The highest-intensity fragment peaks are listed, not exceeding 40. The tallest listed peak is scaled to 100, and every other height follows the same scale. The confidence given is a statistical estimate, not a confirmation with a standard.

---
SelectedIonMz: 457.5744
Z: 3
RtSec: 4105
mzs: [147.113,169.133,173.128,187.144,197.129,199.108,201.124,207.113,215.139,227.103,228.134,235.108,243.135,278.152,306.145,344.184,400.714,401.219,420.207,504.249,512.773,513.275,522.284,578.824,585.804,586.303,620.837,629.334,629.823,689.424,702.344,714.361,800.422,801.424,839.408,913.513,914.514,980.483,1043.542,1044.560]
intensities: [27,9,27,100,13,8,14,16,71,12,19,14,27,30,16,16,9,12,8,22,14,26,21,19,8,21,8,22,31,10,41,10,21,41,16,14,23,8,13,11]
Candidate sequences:
#1 LSFALHPTPEMK (confident, 99%)
Calculated monoisotopic mass: 1369.7064 Da
Precursor mass error: -3.7 ppm
Order taken from the database: L1-S2, F3-L5, P7-T8, P9-E10
Fragment annotation: 147.113 is y1 | 173.128 is a2 | 201.124 is b2 | 278.152 is y2 | 306.145 is int. SFA | 401.219 is b4-H2O | 420.207 is y7^2 | 504.249 is y4 | 585.804 is y10^2 | 702.344 is y6 | 839.408 is y7

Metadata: The sample was sourced from Cricetulus griseus. Digestion protease: trypsin. The instrument in this experiment was Orbitrap Eclipse; ions were fragmented by HCD.